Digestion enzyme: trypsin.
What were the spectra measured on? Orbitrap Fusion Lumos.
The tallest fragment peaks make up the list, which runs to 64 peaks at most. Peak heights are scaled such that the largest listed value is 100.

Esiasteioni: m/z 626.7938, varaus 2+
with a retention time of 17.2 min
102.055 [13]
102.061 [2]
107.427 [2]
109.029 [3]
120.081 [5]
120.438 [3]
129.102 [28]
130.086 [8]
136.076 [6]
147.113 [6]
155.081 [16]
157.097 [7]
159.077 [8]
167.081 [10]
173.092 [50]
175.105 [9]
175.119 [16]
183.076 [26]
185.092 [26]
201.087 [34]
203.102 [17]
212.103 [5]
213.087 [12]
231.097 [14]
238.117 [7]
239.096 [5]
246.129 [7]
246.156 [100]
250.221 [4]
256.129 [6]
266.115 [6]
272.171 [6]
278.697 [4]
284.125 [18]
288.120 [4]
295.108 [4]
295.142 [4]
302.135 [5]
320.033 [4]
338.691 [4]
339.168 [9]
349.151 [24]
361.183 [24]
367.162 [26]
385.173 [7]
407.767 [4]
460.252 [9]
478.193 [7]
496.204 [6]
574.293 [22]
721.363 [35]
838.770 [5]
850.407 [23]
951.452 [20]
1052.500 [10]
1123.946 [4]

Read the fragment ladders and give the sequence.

The precursor at m/z 626.7938 with charge 2+ has a neutral mass of 1251.573 Da.

The y-ion series, read from the C-terminus, with a start of 19.018 (water plus a proton):
y1 175.119: +156.101 = R
y2 246.156: +71.037 = A
y3 361.183: +115.027 = D
y4 460.252: +99.069 = V
y5 574.293: +114.041 = N
y6 721.363: +147.070 = F
y7 850.407: +129.044 = E
y8 951.452: +101.045 = T
y9 1052.500: +101.048 = T
MH+ - last y ion: 200.08 = a gap, perhaps A + E

For the b series, read from the N-terminus and start from a proton (1.007):
b2 201.087: +200.080 = a gap, perhaps A + E
b3 302.135: +101.048 = T

The steps fix [gap 200.080]TTEFNVDAR, where a mass stands for residues that they leave open.

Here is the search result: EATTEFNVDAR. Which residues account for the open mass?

EA accounts for the 200.080 gap (calc. 200.080).
Calculated mass 1251.573 Da; observed 1251.573 Da.

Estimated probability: 99%
Matched peaks: a1 102.055, immonium F 120.081, a2 173.092, y1 175.119, b2-H2O 183.076, TT-H2O internal 185.092, b2 201.087, TT internal 203.102, TE-H2O internal 213.087, TE internal 231.097, y2 246.156, b3-H2O 284.125, b3 302.135, y3 361.183, b4-H2O 385.173, y4 460.252, y5 574.293, y6 721.363, y7 850.407, y8 951.452, y9 1052.500